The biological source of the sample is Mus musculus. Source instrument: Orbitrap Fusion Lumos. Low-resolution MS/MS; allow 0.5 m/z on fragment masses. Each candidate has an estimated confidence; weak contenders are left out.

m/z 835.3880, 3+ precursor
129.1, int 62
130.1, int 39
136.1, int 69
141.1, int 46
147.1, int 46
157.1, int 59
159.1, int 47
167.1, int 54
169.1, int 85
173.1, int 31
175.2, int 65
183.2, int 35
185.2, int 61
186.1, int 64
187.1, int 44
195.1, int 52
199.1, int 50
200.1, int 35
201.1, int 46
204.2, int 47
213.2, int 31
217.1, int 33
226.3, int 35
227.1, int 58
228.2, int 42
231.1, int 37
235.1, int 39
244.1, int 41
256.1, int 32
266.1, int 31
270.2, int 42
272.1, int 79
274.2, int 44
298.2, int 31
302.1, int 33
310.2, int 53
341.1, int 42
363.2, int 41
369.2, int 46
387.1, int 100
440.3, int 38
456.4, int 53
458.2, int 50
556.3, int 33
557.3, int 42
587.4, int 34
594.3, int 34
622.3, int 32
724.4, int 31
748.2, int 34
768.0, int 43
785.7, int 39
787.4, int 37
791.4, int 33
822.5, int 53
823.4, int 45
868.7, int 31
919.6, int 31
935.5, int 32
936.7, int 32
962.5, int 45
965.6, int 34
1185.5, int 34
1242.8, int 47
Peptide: unidentified
Measured neutral mass: 2503.142 Da